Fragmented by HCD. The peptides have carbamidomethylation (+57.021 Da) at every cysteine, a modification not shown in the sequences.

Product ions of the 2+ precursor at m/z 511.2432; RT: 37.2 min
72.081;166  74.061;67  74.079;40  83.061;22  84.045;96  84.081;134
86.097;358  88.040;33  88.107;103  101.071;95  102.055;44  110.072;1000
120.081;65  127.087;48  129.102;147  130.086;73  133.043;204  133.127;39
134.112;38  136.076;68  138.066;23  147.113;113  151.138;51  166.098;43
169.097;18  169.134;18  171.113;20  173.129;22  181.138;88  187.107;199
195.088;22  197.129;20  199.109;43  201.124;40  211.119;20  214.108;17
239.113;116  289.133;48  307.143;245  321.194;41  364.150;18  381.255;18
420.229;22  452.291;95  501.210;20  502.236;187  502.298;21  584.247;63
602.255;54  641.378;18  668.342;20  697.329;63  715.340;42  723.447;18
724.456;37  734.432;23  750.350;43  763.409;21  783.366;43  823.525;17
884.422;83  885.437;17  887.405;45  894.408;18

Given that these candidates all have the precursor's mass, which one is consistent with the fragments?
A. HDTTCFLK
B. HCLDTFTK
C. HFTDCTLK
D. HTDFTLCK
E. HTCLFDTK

D, sequence HTDFTLCK. Matched b and y ions by option: 3 for A, 2 for B, 3 for C, 10 for D and 4 for E.

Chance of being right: 0.99
Ions assigned:
ion	m/z
H immonium	110.072
L/I immonium	86.097
y2	307.143
C(cam) immonium	133.043
parent-H2O²⁺	502.236
y1-H2O	129.102
K-NH3 immonium	84.081
b2	239.113
y1	147.113
y7	884.422
y1-NH3	130.086
T immonium	74.061
F immonium	120.081
b6-H2O	697.329
b5-H2O	584.247
b5	602.255
y2-H2O	289.133
y6	783.366
b6	715.340
D immonium	88.040
y3	420.229
a2	211.119
b4	501.210
y5	668.342
int. TDF	364.150